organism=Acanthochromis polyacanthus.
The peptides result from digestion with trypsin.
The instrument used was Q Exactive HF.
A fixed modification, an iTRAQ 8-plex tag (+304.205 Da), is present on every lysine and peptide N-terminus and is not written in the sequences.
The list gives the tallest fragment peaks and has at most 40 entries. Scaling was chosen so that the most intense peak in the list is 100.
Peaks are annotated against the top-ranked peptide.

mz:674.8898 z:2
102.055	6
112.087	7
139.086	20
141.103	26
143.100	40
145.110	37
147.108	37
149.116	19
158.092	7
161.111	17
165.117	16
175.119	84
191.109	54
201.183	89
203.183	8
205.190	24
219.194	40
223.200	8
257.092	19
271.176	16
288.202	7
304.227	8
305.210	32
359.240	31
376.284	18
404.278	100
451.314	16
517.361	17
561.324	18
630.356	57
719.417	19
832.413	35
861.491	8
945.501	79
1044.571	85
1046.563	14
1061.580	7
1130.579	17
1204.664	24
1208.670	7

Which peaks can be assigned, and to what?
[(175.119, "y1 +R"), (288.202, "y2 +L"), (359.240, "y3 +A"), (630.356, "y6 +AAE"), (832.413, "y8 +SD"), (945.501, "y9 +I"), (404.278, "b1 +V"), (517.361, "b2 +I"), (719.417, "b4 +SD"), (861.491, "b6 +AA"), (1061.580, "b8 +EA"), (158.092, "y1-NH3"), (271.176, "y2-NH3"), (376.284, "a1"), (102.055, "imm E"), (112.087, "imm R-NH3"), (305.210, "cleaved tag")]

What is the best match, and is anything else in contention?
* VISDAAEALR (confidence 99%)

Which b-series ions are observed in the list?
b1, b2, b4, b6 and b8.

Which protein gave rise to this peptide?
Multifunctional fusion protein (A0A3Q1FNP5), residues 482 to 491; number of other genes with the same peptide: 1.

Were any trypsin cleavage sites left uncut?
It has none.